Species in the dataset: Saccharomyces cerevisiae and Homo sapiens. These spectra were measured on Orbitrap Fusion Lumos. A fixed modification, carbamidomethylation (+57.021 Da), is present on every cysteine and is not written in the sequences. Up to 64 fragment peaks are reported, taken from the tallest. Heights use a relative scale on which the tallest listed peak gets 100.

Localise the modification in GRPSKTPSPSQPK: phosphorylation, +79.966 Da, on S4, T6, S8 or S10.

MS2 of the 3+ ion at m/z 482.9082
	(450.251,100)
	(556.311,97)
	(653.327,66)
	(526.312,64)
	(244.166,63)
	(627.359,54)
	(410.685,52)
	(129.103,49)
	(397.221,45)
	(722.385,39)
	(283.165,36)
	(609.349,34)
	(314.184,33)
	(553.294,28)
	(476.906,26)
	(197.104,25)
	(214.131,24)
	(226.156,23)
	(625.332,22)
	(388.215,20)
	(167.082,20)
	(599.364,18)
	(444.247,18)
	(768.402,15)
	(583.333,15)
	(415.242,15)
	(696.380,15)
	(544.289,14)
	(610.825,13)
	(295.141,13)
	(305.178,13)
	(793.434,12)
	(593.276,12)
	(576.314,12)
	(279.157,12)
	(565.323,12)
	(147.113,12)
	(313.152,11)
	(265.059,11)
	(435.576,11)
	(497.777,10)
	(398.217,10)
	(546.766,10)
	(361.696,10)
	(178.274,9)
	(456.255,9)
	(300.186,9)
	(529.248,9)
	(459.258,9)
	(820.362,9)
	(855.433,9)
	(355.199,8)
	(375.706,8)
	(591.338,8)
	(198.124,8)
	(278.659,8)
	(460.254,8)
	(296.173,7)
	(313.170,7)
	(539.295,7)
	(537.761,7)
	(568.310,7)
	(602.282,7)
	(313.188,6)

The evidence from b6++ at 314.184, y7++ at 410.685 and b6 at 627.359 fits S8 and not T6. A fit to y5++ at 278.659, y4 at 459.258 and y5 at 556.311 is obtained with S8 and not with S10. S8, not S4, is consistent with y7++ at 410.685, b5 at 526.312 and b6 at 627.359. The site turns out to be S8: GRPSKTPS[Phospho]PSQPK.

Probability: 99%
Peak annotations: 129.10 = y1-H2O | 147.11 = y1 | 197.10 = b2-NH3 | 214.13 = b2 | 226.16 = y2-H2O | 244.17 = y2 | 265.06 = internal PS[Phospho] | 278.66 = y5++ | 295.14 = internal PSQ-H2O | 305.18 = b6-H2O++ | 313.15 = internal PSQ | 313.17 = y6-H3PO4++ | 313.19 = internal PSK | 314.18 = b6++ | 355.20 = y3-NH3 | 361.70 = y7-H3PO4++ | 397.22 = b8-H3PO4++ | 398.22 = b4 | 410.69 = y7++ | 450.25 = parent-H3PO4+++ | 459.26 = y4 | 476.91 = parent-H2O+++ | 526.31 = b5 | 529.25 = b10-H2O++ | 553.29 = b11-H3PO4++ | 556.31 = y5 | 568.31 = y11-H3PO4++ | 593.28 = b11-H2O++ | 599.36 = a6 | 602.28 = b11++ | 609.35 = b6-H2O | 625.33 = y6-H3PO4 | 627.36 = b6 | 722.39 = y7-H3PO4 | 793.43 = b8-H3PO4 | 820.36 = y7